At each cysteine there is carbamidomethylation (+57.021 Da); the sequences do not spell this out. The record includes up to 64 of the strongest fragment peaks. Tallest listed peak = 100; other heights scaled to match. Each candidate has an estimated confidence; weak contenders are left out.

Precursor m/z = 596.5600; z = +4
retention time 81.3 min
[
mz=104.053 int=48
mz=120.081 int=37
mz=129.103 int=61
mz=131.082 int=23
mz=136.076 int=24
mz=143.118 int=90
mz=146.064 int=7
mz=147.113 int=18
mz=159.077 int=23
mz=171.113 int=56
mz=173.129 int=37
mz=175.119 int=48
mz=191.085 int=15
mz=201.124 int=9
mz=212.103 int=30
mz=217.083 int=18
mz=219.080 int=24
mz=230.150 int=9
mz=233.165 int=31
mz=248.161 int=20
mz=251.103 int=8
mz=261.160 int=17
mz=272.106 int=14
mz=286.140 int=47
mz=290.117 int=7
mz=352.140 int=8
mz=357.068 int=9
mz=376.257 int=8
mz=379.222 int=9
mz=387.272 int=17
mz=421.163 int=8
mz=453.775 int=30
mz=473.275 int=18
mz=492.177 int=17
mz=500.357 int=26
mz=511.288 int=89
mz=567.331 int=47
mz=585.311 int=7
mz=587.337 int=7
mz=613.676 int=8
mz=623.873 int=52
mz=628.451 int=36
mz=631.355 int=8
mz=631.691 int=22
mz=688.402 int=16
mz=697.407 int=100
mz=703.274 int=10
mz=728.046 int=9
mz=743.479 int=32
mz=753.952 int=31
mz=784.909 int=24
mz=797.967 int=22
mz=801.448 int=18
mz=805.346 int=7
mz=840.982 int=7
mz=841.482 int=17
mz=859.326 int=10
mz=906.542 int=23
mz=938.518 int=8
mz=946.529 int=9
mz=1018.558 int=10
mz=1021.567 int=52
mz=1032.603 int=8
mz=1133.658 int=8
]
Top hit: MSASDPNSSIFLTDTAKQIKTK
Est. probability: 0.99
Mods: none; Formula: C102H171N27O36S; Bonds covered: 12 of 21; From protein: Tryptophan--tRNA ligase, cytoplasmic (WARS1, P23381); Protein's organism: Homo sapiens; Observed mass: 2382.211 Da; Residues whose order the peaks leave open: M1-S2, S4-D5, P6-N7, D14-I19
Peak assignments:
[
mz=104.053 int=48 imm M
mz=120.081 int=37 imm F
mz=129.103 int=61 y1-H2O
mz=131.082 int=23 ?
mz=136.076 int=24 ?
mz=143.118 int=90 ?
mz=146.064 int=7 ?
mz=147.113 int=18 y1
mz=159.077 int=23 ?
mz=171.113 int=56 ?
mz=173.129 int=37 ?
mz=175.119 int=48 ?
mz=191.085 int=15 a2
mz=201.124 int=9 ?
mz=212.103 int=30 ?
mz=217.083 int=18 ?
mz=219.080 int=24 b2
mz=230.150 int=9 y2-H2O
mz=233.165 int=31 ?
mz=248.161 int=20 y2
mz=251.103 int=8 ?
mz=261.160 int=17 ?
mz=272.106 int=14 b3-H2O
mz=286.140 int=47 ?
mz=290.117 int=7 b3
mz=352.140 int=8 ?
mz=357.068 int=9 ?
mz=376.257 int=8 y3
mz=379.222 int=9 ?
mz=387.272 int=17 ?
mz=421.163 int=8 ?
mz=453.775 int=30 ?
mz=473.275 int=18 ?
mz=492.177 int=17 b5
mz=500.357 int=26 ?
mz=511.288 int=89 ?
mz=567.331 int=47 y10(2+)
mz=585.311 int=7 ?
mz=587.337 int=7 ?
mz=613.676 int=8 ?
mz=623.873 int=52 y11(2+)
mz=628.451 int=36 ?
mz=631.355 int=8 y17(3+)
mz=631.691 int=22 ?
mz=688.402 int=16 y12-H2O(2+)
mz=697.407 int=100 y12(2+)
mz=703.274 int=10 b7
mz=728.046 int=9 ?
mz=743.479 int=32 ?
mz=753.952 int=31 y13(2+)
mz=784.909 int=24 ?
mz=797.967 int=22 ?
mz=801.448 int=18 ?
mz=805.346 int=7 ?
mz=840.982 int=7 y15(2+)
mz=841.482 int=17 ?
mz=859.326 int=10 b9-H2O
mz=906.542 int=23 ?
mz=938.518 int=8 ?
mz=946.529 int=9 y17(2+)
mz=1018.558 int=10 ?
mz=1021.567 int=52 ?
mz=1032.603 int=8 y9
mz=1133.658 int=8 y10
]

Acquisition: The sample is from Homo sapiens. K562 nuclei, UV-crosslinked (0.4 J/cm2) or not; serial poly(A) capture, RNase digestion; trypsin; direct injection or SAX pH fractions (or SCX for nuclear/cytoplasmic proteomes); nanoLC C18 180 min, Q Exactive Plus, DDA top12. Recorded for this sample: strain: K562; material: cytoplasmic fraction; extract: total protein; method: nanoLC-MS/MS Q Exactive Plus, data-dependent. Peptides were produced with trypsin as the protease. Ions fragmented via HCD.